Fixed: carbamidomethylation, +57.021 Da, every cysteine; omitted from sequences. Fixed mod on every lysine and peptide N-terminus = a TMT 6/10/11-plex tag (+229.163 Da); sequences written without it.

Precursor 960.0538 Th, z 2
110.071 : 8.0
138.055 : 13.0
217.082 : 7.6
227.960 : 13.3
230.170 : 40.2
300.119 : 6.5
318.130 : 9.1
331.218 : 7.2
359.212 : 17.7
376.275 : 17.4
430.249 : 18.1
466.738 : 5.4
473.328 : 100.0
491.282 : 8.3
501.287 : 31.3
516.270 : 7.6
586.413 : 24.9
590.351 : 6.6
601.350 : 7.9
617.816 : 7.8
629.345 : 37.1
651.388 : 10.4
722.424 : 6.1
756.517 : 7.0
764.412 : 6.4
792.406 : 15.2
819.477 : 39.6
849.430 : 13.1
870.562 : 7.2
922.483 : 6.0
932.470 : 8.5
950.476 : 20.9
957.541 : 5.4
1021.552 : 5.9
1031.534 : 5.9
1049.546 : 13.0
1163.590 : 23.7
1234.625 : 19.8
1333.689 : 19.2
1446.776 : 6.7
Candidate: EAAQYGTVNAVLPK
Estimated probability: 99%
Modified residues: only the fixed ones | Elemental formula: C81[13C]8H145N19[15N]2O25 | Precursor error: +0.0 ppm | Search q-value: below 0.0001 | Protein: Phosphoserine aminotransferase (Psat, Q9VAN0) | Stretches of unproven order: none
What each peak is: y2 473.328, tag ion 230.170, b4 629.345, b3 501.287, y3 586.413, b9 1163.590, b7 950.476, b10 1234.625, b11 1333.689, b2 430.249, b1 359.212, y1 376.275, b5 792.406, b6 849.430, b8 1049.546, b7-H2O 932.470, a4 601.350, y6 870.562, a1 331.218, y5 756.517, b12 1446.776, a5 764.412, a7 922.483, b8-H2O 1031.534, a8 1021.552

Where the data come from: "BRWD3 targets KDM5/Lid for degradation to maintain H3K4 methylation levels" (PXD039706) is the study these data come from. Material from Drosophila melanogaster was analysed. Recorded for this sample: material: embryos; time: 18-24 h after egg laying; extract: anti-HA immunoprecipitation; mixed conditions: BRWD3-HA IP and Oregon-R control IP, 3 replicates each. Proteolysis was carried out with trypsin. Instrument: Orbitrap Fusion (fragmentation by HCD).